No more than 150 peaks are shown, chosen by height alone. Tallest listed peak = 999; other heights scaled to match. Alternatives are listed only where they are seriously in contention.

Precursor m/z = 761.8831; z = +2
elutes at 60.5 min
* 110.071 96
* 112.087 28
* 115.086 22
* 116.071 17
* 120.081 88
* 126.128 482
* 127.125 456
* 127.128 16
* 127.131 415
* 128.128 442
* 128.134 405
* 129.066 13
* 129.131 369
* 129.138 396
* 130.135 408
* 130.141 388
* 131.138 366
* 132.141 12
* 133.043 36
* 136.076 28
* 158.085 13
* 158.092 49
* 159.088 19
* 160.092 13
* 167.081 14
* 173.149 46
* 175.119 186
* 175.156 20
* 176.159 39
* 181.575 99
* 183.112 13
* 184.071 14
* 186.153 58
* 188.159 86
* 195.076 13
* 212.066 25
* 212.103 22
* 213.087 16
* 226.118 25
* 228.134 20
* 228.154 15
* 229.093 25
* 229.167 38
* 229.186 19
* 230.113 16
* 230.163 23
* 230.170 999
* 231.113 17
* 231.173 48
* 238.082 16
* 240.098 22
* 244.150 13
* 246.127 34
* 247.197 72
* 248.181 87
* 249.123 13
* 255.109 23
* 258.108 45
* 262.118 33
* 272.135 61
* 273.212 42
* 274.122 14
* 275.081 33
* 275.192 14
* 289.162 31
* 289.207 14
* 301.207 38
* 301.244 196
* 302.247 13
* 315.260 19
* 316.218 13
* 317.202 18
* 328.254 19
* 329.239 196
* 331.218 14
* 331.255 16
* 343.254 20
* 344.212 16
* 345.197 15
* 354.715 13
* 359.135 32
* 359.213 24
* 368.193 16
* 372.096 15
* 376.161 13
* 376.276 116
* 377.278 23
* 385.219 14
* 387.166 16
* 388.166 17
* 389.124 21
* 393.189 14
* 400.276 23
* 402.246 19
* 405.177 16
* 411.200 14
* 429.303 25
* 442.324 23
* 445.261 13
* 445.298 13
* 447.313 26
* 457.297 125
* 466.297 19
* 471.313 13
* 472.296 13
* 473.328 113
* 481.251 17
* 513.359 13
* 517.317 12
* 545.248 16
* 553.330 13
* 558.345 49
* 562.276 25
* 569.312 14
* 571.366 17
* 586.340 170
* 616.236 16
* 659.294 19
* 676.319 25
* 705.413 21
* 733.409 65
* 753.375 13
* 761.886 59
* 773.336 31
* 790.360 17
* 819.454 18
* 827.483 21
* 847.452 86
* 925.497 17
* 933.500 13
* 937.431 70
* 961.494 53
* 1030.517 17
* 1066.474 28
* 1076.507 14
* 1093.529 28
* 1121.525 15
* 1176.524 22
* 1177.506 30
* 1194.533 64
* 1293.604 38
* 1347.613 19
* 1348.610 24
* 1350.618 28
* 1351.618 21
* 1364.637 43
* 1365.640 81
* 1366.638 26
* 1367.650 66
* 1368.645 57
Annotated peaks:
230.170 → intact tag
126.128 → tag reporter
127.125 → tag reporter
128.128 → tag reporter
127.131 → tag reporter
130.135 → tag reporter
128.134 → tag reporter
129.138 → tag reporter
130.141 → tag reporter
129.131 → tag reporter
131.138 → tag reporter
301.244 → a1
329.239 → b1
175.119 → y1
586.340 → b3
457.297 → b2
120.081 → Imm-F
847.452 → b5
937.431 → y7
733.409 → b4
1194.533 → y9
272.135 → y2-NH3
761.886 → precursor^2
961.494 → b6
558.345 → a3
158.092 → y1-NH3
231.173 → intact tag+i
133.043 → Imm-C(cam)
289.162 → y2
773.336 → y6-NH3
1177.506 → y9-NH3
112.087 → Imm-R-NH3
1093.529 → a7
1066.474 → y8
676.319 → y5
429.303 → a2
562.276 → y4
1176.524 → y9-H2O
705.413 → a4
389.124 → internal NNC[Carbamidomethyl]
659.294 → y5-NH3
402.246 → y3
819.454 → a5
790.360 → y6
388.166 → internal NC[Carbamidomethyl]L
405.177 → internal QEF
127.128 → tag reporter
387.166 → internal QEF-H2O
545.248 → y4-NH3
1121.525 → b7
385.219 → y3-NH3
569.312 → b3-NH3
933.500 → a6
753.375 → precursor-NH3^2
302.247 → a1+i
376.161 → internal FNN
132.141 → tag reporter+i
Rank 1: [TMT6plex]-VQEFNNC[Carbamidomethyl]LNR [very high, 99%]
Precursor mass error: -2.9 ppm; Intensity explained: 74%; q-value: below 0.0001; Observed mass: 1521.752 Da

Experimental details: Biological source: Mus musculus. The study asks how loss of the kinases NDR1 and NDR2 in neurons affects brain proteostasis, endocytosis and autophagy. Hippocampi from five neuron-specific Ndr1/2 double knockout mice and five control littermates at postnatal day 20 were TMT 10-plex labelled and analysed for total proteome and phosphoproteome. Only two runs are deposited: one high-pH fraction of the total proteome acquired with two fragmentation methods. Conditions of this sample: strain: C57BL/6J background; material: hippocampus; time: postnatal day 20; extract: total proteome (phospho-enrichment flow-through), high-pH reversed-phase fraction; tmt mix: 5 control and 5 Ndr1/2 double knockout hippocampi; fraction: high-pH fraction 4. Proteins were subjected to digestion with trypsin. How were the spectra acquired? On Orbitrap Eclipse, using HCD.